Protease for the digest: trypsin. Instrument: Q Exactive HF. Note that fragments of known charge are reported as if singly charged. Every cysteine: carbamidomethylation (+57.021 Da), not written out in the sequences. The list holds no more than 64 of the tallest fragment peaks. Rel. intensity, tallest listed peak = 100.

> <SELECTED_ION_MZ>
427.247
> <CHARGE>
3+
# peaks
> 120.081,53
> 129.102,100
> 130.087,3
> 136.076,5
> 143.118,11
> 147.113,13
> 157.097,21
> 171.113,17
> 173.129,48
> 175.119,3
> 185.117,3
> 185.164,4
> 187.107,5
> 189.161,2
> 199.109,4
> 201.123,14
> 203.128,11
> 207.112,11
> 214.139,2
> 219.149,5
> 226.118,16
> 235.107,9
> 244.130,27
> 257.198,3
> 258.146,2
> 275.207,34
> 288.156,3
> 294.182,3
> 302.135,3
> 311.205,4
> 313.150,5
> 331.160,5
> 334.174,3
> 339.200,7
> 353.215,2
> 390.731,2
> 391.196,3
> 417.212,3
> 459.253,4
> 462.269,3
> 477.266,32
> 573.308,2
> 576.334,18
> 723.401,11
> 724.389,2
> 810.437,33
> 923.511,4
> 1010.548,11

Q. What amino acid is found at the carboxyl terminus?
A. Lysine, symbol K.

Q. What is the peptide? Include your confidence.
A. IGVSISFVSDKK
Confidence in the match: almost certain, 99%

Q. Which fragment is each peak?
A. 120.081 [immonium F], 129.102 [y1-H2O], 130.087 [y1-NH3], 143.118 [a2], 147.113 [y1], 157.097 [internal GV], 171.113 [b2], 173.129 [internal SI-CO], 187.107 [y3-NH3^2], 201.123 [internal SI], 207.112 [internal SF-CO], 235.107 [internal SF], 244.130 [internal DK], 257.198 [y2-H2O], 275.207 [y2], 288.156 [internal SIS], 302.135 [internal VSD], 313.150 [internal SDK-H2O], 331.160 [internal SDK], 334.174 [internal SFV], 339.200 [b4-H2O], 459.253 [y4-H2O], 462.269 [y8^2], 477.266 [y4], 576.334 [y5], 723.401 [y6], 810.437 [y7], 923.511 [y8], 1010.548 [y9]

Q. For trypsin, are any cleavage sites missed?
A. 1 skipped, after K11.

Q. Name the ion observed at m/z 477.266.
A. mz=477.266; ion=y4; description=the last 4 residues (SDKK), charge 1+